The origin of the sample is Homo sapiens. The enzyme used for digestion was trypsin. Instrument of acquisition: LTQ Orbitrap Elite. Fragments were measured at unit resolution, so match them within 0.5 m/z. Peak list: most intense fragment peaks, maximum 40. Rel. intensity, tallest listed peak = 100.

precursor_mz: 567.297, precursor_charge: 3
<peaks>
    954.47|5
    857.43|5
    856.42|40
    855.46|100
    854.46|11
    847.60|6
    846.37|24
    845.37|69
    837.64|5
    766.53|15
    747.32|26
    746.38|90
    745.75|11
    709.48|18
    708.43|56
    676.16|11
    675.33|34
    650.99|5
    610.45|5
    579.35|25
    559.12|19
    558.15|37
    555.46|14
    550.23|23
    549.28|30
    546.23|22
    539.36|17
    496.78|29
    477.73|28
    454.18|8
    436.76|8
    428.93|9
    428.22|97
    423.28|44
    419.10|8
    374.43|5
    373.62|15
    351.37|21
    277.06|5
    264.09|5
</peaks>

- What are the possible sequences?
  ADM(+15.99)VIEAVFEDLSLK(+4.03)
Reliability: almost certain

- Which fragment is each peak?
  m/z 264.09: y2 +LK(+4.03)
m/z 351.37: y3 +S
m/z 579.35: y5 +DL
m/z 708.43: y6 +E
m/z 855.46: y7 +F
m/z 428.22: y7++
m/z 954.47: y8 +V
m/z 477.73: y8++
m/z 546.23: b5
m/z 746.38: b7 +EA
m/z 373.62: b7++
m/z 845.37: b8 +V
m/z 423.28: b8++
m/z 496.78: b9++ +F
m/z 766.53: b14-H2O++
m/z 675.33: b6 or b12++
m/z 709.48: y6 13C
m/z 747.32: b7 13C
m/z 846.37: b8 13C
m/z 856.42: y7 13C

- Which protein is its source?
  Trifunctional enzyme subunit alpha, mitochondrial (HADHA, P40939), residues 441 to 455.